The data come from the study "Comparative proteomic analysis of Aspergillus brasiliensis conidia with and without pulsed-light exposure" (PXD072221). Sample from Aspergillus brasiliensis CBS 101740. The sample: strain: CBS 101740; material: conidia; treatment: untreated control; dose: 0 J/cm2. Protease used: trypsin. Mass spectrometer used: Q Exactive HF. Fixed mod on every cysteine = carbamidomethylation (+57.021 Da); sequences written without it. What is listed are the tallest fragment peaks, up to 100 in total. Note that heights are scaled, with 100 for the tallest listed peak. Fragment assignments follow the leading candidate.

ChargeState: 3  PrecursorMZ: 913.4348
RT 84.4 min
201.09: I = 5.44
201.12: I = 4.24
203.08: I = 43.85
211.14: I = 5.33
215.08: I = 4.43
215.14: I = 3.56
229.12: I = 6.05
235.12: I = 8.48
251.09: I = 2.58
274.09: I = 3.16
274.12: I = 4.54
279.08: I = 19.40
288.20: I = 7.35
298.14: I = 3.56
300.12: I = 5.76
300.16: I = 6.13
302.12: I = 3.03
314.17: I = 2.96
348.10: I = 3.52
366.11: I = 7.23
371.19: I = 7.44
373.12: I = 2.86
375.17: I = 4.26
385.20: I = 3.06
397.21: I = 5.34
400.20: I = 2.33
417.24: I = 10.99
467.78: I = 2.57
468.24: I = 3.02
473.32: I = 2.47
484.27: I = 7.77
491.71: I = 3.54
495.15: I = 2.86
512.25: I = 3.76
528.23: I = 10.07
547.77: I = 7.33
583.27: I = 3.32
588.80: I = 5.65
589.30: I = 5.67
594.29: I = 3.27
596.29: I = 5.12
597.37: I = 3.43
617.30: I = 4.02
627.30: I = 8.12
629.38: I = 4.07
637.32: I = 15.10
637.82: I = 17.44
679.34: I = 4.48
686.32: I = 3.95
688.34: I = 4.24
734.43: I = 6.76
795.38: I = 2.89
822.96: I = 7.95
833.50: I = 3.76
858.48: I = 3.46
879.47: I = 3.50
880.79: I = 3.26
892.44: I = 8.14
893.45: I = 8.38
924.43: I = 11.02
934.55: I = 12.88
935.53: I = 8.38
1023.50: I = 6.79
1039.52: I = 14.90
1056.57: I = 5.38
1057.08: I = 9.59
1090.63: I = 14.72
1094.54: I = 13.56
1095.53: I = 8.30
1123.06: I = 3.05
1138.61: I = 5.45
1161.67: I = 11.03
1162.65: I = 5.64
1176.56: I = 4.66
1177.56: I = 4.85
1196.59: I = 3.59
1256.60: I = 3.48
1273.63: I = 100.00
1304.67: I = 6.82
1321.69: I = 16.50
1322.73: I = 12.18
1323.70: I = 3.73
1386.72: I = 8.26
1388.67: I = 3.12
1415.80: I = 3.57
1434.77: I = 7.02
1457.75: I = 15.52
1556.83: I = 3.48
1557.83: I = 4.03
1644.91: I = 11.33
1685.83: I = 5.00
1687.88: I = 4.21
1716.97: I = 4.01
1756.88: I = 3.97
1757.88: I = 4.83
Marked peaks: 288.20 = y2 | 417.24 = y3 | 679.34 = y5 | 892.44 = y7 | 1039.52 = y8 | 1176.56 = y9 | 588.80 = y9(2+) | 1273.63 = y10 | 637.32 = y10(2+) | 1386.72 = y11 | 1457.75 = y12 | 1556.83 = y13 | 1685.83 = y14 | 1756.88 = y15 | 279.08 = b2 | 366.11 = b3 | 495.15 = b4 | 1256.60 = y10-17 | 215.08 = b2-64 | 302.12 = b3-64 | 348.10 = b3-18 | 251.09 = a2 | 300.16 = int. AEV | 314.17 = int. LAE | 371.19 = int. AEVA | 375.17 = int. TCL | 589.30 = y9(2+) isotope | 637.82 = y10(2+) isotope | 893.45 = y7 isotope | 1177.56 = y9 isotope | 1557.83 = y13 isotope | 1757.88 = y15 isotope
Candidate peptides:
- M(+15.99)MSETCLLAEVAIPHFNVFDELR | low
- MM(+15.99)SETCLLAEVAIPHFNVFDELR | very low
Protein's organism: Aspergillus brasiliensis